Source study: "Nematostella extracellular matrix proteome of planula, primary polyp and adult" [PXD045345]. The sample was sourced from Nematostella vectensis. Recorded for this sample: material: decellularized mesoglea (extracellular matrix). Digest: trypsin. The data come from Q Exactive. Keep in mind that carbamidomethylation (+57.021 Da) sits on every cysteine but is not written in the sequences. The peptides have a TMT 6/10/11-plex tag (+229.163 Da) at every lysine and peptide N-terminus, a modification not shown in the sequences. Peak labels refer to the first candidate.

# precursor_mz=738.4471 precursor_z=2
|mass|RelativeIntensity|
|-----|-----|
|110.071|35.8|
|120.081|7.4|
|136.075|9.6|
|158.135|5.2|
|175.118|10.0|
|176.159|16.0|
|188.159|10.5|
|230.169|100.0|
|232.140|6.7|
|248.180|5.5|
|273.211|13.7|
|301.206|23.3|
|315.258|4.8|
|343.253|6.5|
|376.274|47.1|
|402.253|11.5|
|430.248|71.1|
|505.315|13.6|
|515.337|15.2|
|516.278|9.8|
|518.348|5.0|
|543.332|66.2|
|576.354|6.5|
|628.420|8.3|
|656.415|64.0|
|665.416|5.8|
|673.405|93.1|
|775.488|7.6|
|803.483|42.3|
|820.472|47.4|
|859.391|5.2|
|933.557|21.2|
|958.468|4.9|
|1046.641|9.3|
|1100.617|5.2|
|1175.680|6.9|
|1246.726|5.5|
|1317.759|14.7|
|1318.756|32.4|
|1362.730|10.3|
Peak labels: 376.27 -> y1+; 505.32 -> y2+; 576.35 -> y3+; 673.41 -> y4+; 820.47 -> y5+; 933.56 -> y6+; 1046.64 -> y7+; 1175.68 -> y8+; 301.21 -> b1+; 430.25 -> b2+; 543.33 -> b3+; 656.42 -> b4+; 803.48 -> b5+; 1100.62 -> b8+; 273.21 -> a1+; 402.25 -> a2+; 515.34 -> a3+; 628.42 -> a4+; 775.49 -> a5+; 120.08 -> Imm-F; 230.17 -> cleaved tag
Matches:
1. AEIIFPAEK - near certain, 99%
Modifications: only the fixed ones
Calculated monoisotopic mass: 1474.8801 Da
Precursor mass error: -0.3 ppm
Bond coverage: 8 of 8
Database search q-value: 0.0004
Protein match: tRNA (guanine(26)-N(2))-dimethyltransferase (NEMVEDRAFT_v1g238527, A7RIG7)
Taxon: Nematostella vectensis
Precursor neutral mass: 1474.880 Da
Order not fixed by the main ion series: none